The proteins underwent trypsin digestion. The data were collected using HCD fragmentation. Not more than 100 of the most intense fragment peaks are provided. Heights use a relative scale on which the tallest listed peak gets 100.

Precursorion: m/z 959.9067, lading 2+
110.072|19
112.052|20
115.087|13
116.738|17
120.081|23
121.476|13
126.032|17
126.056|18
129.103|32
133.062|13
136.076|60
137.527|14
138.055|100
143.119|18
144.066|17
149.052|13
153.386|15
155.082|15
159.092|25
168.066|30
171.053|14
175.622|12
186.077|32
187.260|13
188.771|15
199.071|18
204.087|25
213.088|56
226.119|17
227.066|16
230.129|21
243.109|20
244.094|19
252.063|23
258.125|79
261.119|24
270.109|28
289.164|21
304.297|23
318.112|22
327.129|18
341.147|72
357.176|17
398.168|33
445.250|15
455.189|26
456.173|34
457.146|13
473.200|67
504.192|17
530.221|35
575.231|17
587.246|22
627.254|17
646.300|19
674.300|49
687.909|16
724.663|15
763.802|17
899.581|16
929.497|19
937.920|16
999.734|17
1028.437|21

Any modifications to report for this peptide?
Nope.

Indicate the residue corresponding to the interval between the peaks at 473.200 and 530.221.
The interval measures 57.021 and matches glycine (G), residue mass 57.021.

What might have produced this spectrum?
AWMDAVLGGNDMAGGPDQN
Confidence: 0.99
Alternatives: none close

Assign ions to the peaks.
y1 at 133.06, y2 at 261.12, y4 at 473.20, y5 at 530.22, y6 at 587.25, b2 at 258.13, b4 at 504.19, b5 at 575.23, b6 at 674.30, y2-H2O at 243.11, y2-NH3 at 244.09, y4-H2O at 455.19, y4-NH3 at 456.17, a2 at 230.13, a6 at 646.30, int(GPD) at 270.11, int(MDA) at 318.11, int(GGPD) at 327.13, int(PDQ) at 341.15, int(GPDQ) at 398.17, imm W at 159.09

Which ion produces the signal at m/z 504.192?
m/z 504.192 represents b4, namely the first 4 residues (AWMD), charge 1+.

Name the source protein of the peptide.
Transgelin (A0A913WXJ1), residues 32 to 50.

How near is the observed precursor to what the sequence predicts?
With a calculated m/z of 959.9065, the error comes to +0.2 ppm.